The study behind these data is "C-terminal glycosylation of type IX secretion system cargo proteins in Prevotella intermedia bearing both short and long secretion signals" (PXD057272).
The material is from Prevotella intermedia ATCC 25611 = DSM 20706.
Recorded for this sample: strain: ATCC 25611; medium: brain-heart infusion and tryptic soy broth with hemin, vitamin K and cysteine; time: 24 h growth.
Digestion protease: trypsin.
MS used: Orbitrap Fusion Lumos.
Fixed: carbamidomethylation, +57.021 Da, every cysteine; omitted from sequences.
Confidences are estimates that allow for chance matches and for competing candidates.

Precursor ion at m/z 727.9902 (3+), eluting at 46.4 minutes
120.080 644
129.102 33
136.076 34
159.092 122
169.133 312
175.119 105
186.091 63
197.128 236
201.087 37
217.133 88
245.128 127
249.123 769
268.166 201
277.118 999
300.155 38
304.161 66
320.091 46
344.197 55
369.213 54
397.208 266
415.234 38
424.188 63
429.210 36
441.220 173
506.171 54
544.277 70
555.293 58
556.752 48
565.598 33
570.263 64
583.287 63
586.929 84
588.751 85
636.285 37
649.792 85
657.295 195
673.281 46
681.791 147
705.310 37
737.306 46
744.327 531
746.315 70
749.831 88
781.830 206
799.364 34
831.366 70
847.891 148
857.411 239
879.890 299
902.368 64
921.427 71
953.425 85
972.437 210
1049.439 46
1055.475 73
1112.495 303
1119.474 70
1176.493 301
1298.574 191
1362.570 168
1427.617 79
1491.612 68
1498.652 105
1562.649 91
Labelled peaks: 175.119 (y1), 304.161 (y2), 441.220 (y3), 570.263 (y4), 657.295 (y5), 744.327 (y6), 857.411 (y7), 429.210 (y7(2+)), 972.437 (y8), 1119.474 (y9), 1176.493 (y10), 588.751 (y10(2+)), 1362.570 (y11), 681.791 (y11(2+)), 1491.612 (y12), 746.315 (y12(2+)), 1562.649 (y13), 781.830 (y13(2+)), 831.366 (y14(2+)), 879.890 (y15(2+)), 586.929 (y15(3+)), 953.425 (y16(2+)), 277.118 (b2), 424.188 (b3), 1055.475 (y9-CH4SO), 1112.495 (y10-CH4SO), 556.752 (y10-CH4SO(2+)), 1298.574 (y11-CH4SO), 649.792 (y11-CH4SO(2+)), 673.281 (y11-NH3(2+)), 1427.617 (y12-CH4SO), 737.306 (y12-H2O(2+)), 1498.652 (y13-CH4SO), 749.831 (y13-CH4SO(2+)), 799.364 (y14-CH4SO(2+)), 847.891 (y15-CH4SO(2+)), 921.427 (y16-CH4SO(2+)), 249.123 (a2), 169.133 (int(PV-CO)), 197.128 (int(PV)), 201.087 (int(AE)), 217.133 (int(FP-CO)), 245.128 (int(FP)), 268.166 (int(PVA)), 300.155 (int(VAE)), 320.091 (int(GM(+15.99)D)), 344.197 (int(FPV)), 397.208 (int(PVAE)), 415.234 (int(FPVA)), 506.171 (int(WGM(+15.99)D)), 583.287 (int(PVAEW)), 120.080 (imm. F), 159.092 (imm. W)
Peptide candidates:
1. FEFPVAEWGM(+15.99)DLSSEHER (confidence 99%)
Modified residues: oxidation on M10; Theoretical neutral mass: 2180.9473 Da; Precursor error: +0.7 ppm; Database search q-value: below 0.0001; Protein: Asparagine--tRNA ligase (asnS, A0A2M8TUD0); Protein's organism: Prevotella intermedia